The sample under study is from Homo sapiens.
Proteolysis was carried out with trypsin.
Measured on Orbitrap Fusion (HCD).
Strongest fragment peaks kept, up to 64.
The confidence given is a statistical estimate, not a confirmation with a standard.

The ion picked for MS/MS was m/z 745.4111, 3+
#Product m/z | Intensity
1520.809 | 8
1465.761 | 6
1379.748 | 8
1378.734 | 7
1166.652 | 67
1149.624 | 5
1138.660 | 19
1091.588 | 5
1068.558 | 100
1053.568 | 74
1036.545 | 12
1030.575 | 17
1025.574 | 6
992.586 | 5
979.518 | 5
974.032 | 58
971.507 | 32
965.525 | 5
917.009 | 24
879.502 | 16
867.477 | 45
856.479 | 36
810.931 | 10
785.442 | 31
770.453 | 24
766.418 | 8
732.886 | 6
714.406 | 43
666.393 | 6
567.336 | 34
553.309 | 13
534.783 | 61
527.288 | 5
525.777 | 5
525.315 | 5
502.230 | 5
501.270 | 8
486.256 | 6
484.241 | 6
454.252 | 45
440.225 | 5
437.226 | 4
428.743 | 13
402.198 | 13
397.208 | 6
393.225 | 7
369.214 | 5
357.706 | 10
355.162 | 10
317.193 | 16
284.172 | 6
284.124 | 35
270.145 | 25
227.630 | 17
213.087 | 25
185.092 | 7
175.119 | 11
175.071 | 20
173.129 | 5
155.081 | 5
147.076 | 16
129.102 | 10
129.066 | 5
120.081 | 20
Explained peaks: imm F at 120.081, a2 at 147.076, internal-PG at 155.081, b2 at 175.071, y1 at 175.119, internal-PD-CO at 185.092, internal-PD at 213.087, y4²⁺ at 227.630, b3-H2O at 270.145, internal-PGE at 284.124, y5²⁺ at 284.172, y3 at 317.193, internal-PDAA at 355.162, y6²⁺ at 357.706, y7²⁺ at 393.225, internal-PGEI at 397.208, b4 at 402.198, y8²⁺ at 428.743, y4-NH3 at 437.226, internal-RPGE at 440.225, y4 at 454.252, b5-NH3 at 484.241, y9²⁺ at 486.256, b5 at 501.270, internal-PDAAF at 502.230, y10-H2O²⁺ at 525.777, b10²⁺ at 527.288, y10²⁺ at 534.783, y5 at 567.336, y6 at 714.406, y14²⁺ at 732.886, b7 at 770.453, y7 at 785.442, y15²⁺ at 810.931, y8 at 856.479, y16²⁺ at 867.477, y17²⁺ at 917.009, y18-NH3²⁺ at 965.525, y9 at 971.507, y18²⁺ at 974.032, a10 at 1025.574, y19²⁺ at 1030.575, b10-NH3 at 1036.545, b10 at 1053.568, y10 at 1068.558, a11 at 1138.660, b11-NH3 at 1149.624, b11 at 1166.652, b13 at 1378.734, b13 isotope at 1379.748, b15 at 1520.809
Ranking:
- SSLNVLRPGEIPDAAFIHAAR (prob. 0.99)
Chemical formula: C99H160N30O29
Calculated monoisotopic mass: 2233.1967 Da
Explained intensity: 92%
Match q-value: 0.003
Protein: PAX3- and PAX7-binding protein 1 (PAXBP1, Q9Y5B6)
Position in protein: 209-229
Measured neutral mass: 2233.211 Da
Order not shown by the fragments: P8-E10